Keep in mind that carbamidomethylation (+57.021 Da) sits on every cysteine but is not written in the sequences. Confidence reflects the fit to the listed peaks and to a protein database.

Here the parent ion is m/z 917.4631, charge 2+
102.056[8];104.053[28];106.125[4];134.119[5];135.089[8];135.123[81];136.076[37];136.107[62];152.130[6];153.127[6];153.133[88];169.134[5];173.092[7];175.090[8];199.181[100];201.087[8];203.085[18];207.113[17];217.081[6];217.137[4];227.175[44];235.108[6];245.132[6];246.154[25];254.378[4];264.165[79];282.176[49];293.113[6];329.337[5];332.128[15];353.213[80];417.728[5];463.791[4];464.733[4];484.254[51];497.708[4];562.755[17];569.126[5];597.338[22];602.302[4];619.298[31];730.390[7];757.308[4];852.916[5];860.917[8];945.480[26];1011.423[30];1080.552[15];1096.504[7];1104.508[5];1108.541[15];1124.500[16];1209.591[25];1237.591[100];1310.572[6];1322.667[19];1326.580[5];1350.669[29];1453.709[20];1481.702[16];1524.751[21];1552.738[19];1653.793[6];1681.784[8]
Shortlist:
  MEPENK[Label:13C(6)]YLPELMAEK[Label:13C(6)], 50%
Peak labels:
mz,ion
102.056,Imm-E
104.053,Imm-M
135.123,y1-H2O
136.076,Imm-Y
136.107,y1-NH3
153.133,y1
173.092,AE-CO internal
175.090,MA-CO internal
201.087,AE internal
203.085,MA internal
217.137,LM-CO internal
245.132,LM internal
264.165,y2-H2O
282.176,y2
332.128,MAE internal
353.213,y3
484.254,y4
597.338,y5
619.298,b10^2+
1080.552,a9
1108.541,b9
1209.591,a10
1237.591,b10
1350.669,b11
1453.709,a12
1481.702,b12
1524.751,a13
1552.738,b13
1653.793,a14
1681.784,b14

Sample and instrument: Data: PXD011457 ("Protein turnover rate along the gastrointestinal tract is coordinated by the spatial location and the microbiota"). Origin (species): Mus musculus. Conditions of this sample: treatment: germ-free. The protease here was trypsin. Spectra were acquired by HCD fragmentation.